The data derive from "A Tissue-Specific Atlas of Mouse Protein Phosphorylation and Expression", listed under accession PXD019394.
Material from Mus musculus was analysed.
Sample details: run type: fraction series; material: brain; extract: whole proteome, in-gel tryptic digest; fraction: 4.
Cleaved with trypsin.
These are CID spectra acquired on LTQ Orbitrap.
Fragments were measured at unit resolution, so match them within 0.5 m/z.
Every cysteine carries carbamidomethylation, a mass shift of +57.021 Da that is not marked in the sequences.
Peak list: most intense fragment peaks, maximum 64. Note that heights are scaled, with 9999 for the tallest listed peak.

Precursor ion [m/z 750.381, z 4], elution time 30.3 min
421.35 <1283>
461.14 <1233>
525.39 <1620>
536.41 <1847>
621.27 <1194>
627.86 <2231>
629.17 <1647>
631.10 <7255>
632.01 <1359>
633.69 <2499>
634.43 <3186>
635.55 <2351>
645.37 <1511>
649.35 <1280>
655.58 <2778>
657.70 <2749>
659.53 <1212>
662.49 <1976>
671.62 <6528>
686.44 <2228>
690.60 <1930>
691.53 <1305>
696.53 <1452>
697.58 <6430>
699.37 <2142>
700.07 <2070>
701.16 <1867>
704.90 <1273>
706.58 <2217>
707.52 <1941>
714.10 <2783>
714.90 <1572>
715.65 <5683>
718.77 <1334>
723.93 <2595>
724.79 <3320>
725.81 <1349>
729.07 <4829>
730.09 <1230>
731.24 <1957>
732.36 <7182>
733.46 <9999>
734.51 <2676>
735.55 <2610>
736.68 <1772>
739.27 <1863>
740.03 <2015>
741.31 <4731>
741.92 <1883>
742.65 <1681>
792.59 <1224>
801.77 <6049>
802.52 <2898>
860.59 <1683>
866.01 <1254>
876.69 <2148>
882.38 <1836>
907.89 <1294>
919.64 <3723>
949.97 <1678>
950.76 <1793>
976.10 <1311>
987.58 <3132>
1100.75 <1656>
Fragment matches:
- y8, 987.58
- y9 +I, 1100.75
- y12++ +PLH, 724.79
- y14++ +PG, 801.77
- b3 +TYR, 421.35
- b8++, 525.39
- b11++ +GYK, 699.37
- b16++, 949.97
- b17+++ +I, 671.62
Rank 1: TYRPHHQEGYKPGPLHIQEQTEQPK
ID confidence: 99%
Formula: C133H200N40O40; Backbone bonds with an ion: 6 of 24; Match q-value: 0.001; Precursor neutral mass: 2997.495 Da; Stretches of unproven order: T1-R3, P4-E8, G9-K11, P12-G13, P14-H16, Q18-K25